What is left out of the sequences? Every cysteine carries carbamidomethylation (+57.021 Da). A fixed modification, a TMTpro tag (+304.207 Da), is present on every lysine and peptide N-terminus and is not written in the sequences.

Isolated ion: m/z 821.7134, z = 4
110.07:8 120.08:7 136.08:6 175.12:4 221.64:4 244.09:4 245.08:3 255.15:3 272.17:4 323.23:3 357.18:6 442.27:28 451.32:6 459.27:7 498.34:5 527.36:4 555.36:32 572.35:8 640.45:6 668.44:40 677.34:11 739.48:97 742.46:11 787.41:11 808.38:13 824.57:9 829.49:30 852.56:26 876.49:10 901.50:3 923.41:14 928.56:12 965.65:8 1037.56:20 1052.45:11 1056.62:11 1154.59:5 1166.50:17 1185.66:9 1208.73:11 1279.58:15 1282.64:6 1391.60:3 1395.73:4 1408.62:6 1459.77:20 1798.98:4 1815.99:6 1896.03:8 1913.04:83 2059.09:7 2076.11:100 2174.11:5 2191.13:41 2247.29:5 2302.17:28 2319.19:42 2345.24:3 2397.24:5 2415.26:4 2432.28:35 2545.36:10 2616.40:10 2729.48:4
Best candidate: HILAILQDYPSLRPPIDHLCELLPR (confident, 99%)
PTMs: only the fixed ones | Mass error: +0.3 ppm | Matched intensity: 76% | Bond coverage: 16 of 24 | From protein: NADPH--cytochrome P450 reductase (Por, P00388) | Location: 426-450 | Taxon: Rattus norvegicus | Order not shown by the fragments: S11-R13, P14-D17, H18-L19, C20-E21
Peak labels: immonium H (110.07), immonium Y (136.08), y1 (175.12), b1++ (221.64), int QD (244.09), y2-NH3 (255.15), y2 (272.17), int LQD (357.18), b1 (442.27), y4 (498.34), a2 (527.36), b2 (555.36), a3 (640.45), b3 (668.44), b4 (739.48), y6 (787.41), a5 (824.57), b5 (852.56), b6 (965.65), y8 (1037.56), b8 (1208.73), y12 (1459.77), y15 (1815.99), y16-NH3 (1896.03), y16 (1913.04), y17-NH3 (2059.09), y17 (2076.11), y18-NH3 (2174.11), y18 (2191.13), b17 (2247.29), y19-NH3 (2302.17), y19 (2319.19), y20-NH3 (2415.26), y20 (2432.28), y21 (2545.36), y22 (2616.40), y23 (2729.48)

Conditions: The sample derives from Rattus norvegicus. enzyme=trypsin. Mass spectrometer: Q Exactive HF.